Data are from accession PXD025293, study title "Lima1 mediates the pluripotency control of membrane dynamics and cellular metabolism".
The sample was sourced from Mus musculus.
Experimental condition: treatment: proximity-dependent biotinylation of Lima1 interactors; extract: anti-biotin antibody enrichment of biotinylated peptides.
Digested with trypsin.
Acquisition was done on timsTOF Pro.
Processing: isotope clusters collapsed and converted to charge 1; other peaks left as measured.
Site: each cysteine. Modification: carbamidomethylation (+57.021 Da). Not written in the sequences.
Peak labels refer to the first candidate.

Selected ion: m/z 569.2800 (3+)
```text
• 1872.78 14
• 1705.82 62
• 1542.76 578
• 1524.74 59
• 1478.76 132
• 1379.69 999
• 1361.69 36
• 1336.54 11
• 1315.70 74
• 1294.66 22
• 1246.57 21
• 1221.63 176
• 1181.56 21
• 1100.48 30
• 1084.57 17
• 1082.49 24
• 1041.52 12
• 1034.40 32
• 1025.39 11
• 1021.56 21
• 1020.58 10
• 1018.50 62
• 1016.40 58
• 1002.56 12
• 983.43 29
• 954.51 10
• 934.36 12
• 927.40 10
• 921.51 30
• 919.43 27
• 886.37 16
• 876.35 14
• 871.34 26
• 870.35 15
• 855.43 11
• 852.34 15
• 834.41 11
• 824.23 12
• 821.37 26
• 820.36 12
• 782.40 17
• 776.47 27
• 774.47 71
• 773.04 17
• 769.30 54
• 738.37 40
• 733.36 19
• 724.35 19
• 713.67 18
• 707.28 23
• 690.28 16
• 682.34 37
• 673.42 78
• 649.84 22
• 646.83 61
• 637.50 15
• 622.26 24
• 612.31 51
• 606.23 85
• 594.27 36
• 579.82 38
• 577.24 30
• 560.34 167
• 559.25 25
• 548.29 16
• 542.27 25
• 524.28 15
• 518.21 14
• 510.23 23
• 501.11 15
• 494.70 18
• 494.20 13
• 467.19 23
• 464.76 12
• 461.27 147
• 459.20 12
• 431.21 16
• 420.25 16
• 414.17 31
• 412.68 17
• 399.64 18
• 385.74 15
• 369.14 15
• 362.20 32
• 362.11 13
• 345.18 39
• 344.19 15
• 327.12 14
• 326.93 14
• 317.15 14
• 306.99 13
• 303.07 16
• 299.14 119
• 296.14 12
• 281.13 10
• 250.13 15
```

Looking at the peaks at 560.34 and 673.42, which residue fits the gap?
Delta = 113.08; match: leucine or isoleucine (L/I) (residue mass 113.08).

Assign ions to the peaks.
362.20 = y3 +QSK, 461.27 = y4 +V, 560.34 = y5 +V, 673.42 = y6 +L, 774.47 = y7 +T, 921.51 = y8 +M(ox), 1084.57 = y9 +Y, 1221.63 = y10 +H, 646.83 = y11²⁺ +A, 1379.69 = y12 +S, 1542.76 = y13 +Y, 414.17 = b3 +YYS, 622.26 = b5 +AH, 344.19 = y3-H2O, 345.18 = y3-NH3, 1020.58 = y9-CH4SO, 1315.70 = y12-CH4SO, 1361.69 = y12-H2O, 1478.76 = y13-CH4SO, 1524.74 = y13-H2O, 467.19 = b4-H2O, 1082.49 = b9-CH4SO, 1181.56 = b10-CH4SO, 299.14 = a2, 594.27 = a5, 1705.82 = precursor, 296.14 = internal SAH

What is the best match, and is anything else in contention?
YYSAHYM(ox)TLVVQSK
Confidence in the match: firm, 99%

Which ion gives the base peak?
The m/z 1379.69 peak is y12, meaning the last 12 residues (SAHYMTLVVQSK), charge 1+.

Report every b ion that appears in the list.
b3 and b5.

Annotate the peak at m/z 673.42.
The ion observed at m/z 673.42 is y6. It represents the last 6 residues (LVVQSK), charge 1+.

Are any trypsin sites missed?
Count: 0.